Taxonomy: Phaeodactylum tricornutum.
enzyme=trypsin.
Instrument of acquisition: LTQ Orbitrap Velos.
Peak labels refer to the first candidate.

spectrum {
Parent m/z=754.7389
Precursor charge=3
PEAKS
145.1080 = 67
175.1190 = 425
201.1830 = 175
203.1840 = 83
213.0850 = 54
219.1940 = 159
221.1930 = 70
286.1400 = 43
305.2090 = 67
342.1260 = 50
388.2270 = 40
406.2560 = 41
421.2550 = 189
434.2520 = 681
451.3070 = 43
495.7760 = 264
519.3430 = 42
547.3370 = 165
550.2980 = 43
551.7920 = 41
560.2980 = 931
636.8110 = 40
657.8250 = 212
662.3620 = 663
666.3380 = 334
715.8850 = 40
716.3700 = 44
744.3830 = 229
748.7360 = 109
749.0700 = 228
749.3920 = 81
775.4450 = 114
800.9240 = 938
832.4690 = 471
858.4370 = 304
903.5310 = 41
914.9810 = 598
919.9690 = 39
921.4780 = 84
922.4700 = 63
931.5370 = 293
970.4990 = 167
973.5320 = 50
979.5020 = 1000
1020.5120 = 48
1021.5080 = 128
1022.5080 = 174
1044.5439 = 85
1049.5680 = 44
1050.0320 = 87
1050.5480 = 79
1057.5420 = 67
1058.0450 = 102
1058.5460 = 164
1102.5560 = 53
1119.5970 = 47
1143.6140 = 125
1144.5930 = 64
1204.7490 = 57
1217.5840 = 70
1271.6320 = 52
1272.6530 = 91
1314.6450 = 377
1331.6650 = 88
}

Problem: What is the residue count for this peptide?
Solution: The peptide has 17 residues.

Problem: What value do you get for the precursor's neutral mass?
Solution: With 1.00728 as the proton mass, (m/z − 1.00728) × 3 = 2261.195 Da.

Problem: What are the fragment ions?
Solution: y1 = 175.12; y3 = 421.26; y4 = 550.30; y8^2 = 495.78; y9 = 1119.60; y9^2 = 560.30; y11 = 1331.67; y11^2 = 666.34; y13^2 = 744.38; y14^2 = 800.92; y15^2 = 858.44; y16^2 = 914.98; b1 = 434.25; b2 = 547.34; b3 = 662.36; b4 = 775.45; b5 = 832.47; b6 = 931.54; b8 = 1143.61; b9 = 1272.65; b14^2 = 921.48; b16^2 = 1044.54; y9-NH3 = 1102.56; y9-NH3^2 = 551.79; y10-NH3 = 1217.58; y11-NH3 = 1314.65; y11-NH3^2 = 657.83; a1 = 406.26; a2 = 519.34; prec-H2O^3 = 748.74; prec-NH3^3 = 749.07; internal PD = 213.09; internal DIG = 286.14; internal PDE = 342.13; whole tag = 305.21

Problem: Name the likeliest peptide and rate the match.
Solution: (itraq8)-EIDIGVPDENGRLEVFR
Reliability: 0.99
Also possible: n/a

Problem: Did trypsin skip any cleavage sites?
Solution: Missed cleavages: 1; C-terminal to R12.

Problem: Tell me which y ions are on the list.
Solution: y1, y3, y4, y8, y9, y11, y13, y14, y15 and y16.